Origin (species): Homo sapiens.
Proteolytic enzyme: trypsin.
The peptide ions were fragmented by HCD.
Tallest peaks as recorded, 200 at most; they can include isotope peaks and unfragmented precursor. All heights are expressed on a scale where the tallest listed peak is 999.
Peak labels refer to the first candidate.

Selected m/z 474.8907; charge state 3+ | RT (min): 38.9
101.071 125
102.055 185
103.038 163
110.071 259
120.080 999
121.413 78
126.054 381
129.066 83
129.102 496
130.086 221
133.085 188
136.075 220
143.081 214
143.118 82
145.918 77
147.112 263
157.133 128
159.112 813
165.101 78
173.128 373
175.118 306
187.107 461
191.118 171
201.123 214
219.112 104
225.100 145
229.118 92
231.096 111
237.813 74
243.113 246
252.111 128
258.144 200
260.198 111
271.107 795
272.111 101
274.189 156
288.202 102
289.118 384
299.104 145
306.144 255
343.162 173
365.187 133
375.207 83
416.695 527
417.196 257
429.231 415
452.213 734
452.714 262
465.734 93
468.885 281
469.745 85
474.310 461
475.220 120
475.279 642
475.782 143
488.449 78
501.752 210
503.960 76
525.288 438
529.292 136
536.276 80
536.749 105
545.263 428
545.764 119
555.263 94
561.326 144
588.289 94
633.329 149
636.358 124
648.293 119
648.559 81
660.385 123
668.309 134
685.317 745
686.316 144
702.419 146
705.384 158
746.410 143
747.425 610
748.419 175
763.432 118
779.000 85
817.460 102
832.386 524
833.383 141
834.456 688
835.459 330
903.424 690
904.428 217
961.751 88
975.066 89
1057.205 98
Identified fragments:
ion	m/z
y1 +R	175.118
y2 +V	274.189
y4 +NH	525.288
y5 +C(cam)	685.317
y5++	343.162
y6 +F	832.386
y6++	416.695
y7 +A	903.424
y7++	452.213
y8++ +V	501.752
y9++ +S	545.263
y9-NH3++	536.749
a1	143.081
a2	306.144
p-H2O+++	468.885
int SVA	258.144
imm. Q	101.071
imm. H	110.071
imm. F	120.080
imm. Y	136.075
y6++ 13C	417.196
y7++ 13C	452.714
y9++ 13C	545.764
y5 13C	686.316
y6 13C	833.383
y7 13C	904.428
Call: (ac)-QYSVAFC(cam)NHVR
How sure: confident, 99%
PTMs: acetylation on the N-terminus and carbamidomethylation on C7
Formula: C62H91N19O18S
Calculated mass: 1421.6510 Da
Mass error: -0.5 ppm
Bond coverage: 8 of 10
Organism: Homo sapiens
Order not shown by the fragments: Q1-Y2, N8-H9